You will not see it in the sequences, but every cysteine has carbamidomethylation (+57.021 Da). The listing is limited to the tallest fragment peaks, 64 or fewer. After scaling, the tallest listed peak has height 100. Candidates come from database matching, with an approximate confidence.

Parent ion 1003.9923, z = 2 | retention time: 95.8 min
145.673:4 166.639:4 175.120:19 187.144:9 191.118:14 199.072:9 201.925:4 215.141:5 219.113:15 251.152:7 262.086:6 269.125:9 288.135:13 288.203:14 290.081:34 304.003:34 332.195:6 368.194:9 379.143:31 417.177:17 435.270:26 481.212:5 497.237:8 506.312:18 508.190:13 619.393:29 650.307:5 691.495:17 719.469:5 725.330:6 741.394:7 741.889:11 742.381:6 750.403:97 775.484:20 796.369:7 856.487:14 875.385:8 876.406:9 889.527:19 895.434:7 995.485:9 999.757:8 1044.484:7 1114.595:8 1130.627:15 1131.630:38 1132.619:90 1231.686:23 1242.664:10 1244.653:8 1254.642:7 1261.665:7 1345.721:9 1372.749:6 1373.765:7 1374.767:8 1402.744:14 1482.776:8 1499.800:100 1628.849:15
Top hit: AFCEPGNVENNGVLAFIR [99%]
Chemical formula: C88H135N25O27S; Theoretical neutral mass: 2005.9680 Da; Explained intensity: 69%; Bonds covered: 14 of 17; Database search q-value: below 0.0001; Stretches of unproven order: A1-F2, E9-N10, G12-V13
Matched peaks: 175.120 = y1; 191.118 = a2; 219.113 = b2; 262.086 = internal CE-CO; 269.125 = internal PGN; 288.203 = y2; 290.081 = internal CE; 332.195 = internal LAF; 368.194 = internal PGNV; 379.143 = b3; 435.270 = y3; 497.237 = internal PGNVE; 506.312 = y4; 508.190 = b4; 619.393 = y5; 741.394 = y14-H2O^2+; 741.889 = y14-NH3^2+; 750.403 = y14^2+; 775.484 = y7; 875.385 = b8; 889.527 = y8; 995.485 = precursor-NH3^2+; 1114.595 = y10-H2O; 1132.619 = y10; 1231.686 = y11; 1345.721 = y12; 1402.744 = y13; 1482.776 = y14-NH3; 1499.800 = y14; 1628.849 = y15

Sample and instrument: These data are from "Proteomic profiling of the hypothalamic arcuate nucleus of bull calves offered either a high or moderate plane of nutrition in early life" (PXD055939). Organism of origin: Bos taurus. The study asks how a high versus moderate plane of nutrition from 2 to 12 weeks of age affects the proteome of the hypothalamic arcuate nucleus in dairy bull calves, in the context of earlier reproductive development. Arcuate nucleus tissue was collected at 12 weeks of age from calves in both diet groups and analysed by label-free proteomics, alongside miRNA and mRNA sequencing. The protease here was trypsin. MS instrument: Q Exactive HF | fragmentation: HCD.